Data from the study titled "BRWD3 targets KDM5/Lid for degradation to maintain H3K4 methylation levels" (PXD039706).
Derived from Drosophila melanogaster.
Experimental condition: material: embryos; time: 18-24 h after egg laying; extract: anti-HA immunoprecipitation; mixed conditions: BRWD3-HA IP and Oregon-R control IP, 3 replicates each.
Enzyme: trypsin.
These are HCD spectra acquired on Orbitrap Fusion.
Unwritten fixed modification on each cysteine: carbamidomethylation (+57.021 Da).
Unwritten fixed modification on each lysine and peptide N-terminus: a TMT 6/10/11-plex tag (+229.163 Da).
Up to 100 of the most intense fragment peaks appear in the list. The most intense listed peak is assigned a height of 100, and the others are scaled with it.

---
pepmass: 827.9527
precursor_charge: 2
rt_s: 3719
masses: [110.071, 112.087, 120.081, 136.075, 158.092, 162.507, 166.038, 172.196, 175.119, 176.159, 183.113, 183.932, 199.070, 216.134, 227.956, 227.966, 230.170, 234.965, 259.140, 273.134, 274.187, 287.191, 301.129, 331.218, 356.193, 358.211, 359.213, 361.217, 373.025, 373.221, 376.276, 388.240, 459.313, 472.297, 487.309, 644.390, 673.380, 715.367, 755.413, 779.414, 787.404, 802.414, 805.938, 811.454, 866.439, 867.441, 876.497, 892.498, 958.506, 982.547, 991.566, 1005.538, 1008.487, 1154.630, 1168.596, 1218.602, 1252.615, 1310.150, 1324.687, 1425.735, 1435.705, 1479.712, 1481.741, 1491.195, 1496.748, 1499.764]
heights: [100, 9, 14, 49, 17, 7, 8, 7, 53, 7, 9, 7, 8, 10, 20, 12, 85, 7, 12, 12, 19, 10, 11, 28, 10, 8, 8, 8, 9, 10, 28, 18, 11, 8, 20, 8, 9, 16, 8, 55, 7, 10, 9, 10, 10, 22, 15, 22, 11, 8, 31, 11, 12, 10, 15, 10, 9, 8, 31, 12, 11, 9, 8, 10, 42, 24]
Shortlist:
* TGVYEIVYQPTR [very strong, 99%]
Mods: only the fixed ones | Monoisotopic mass: 1653.8929 Da | Precursor mass error: -1.2 ppm | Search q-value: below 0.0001 | Source protein: Jitterbug, isoform N (jbug, A0A0B4KFF9) | Protein positions: 2242-2253 | Protein's organism: Drosophila melanogaster | Precursor neutral mass: 1653.891 Da
What each peak is: 112.087 is immonium R-NH3; 136.075 is immonium Y; 158.092 is y1-NH3; 175.119 is y1; 230.170 is tag ion; 259.140 is y2-NH3; 331.218 is b1; 356.193 is y3-NH3; 373.221 is y3; 388.240 is b2; 459.313 is a3; 487.309 is b3; 779.414 is b5; 876.497 is y7; 892.498 is b6; 991.566 is b7; 1005.538 is y8; 1154.630 is b8; 1168.596 is y9; 1324.687 is y11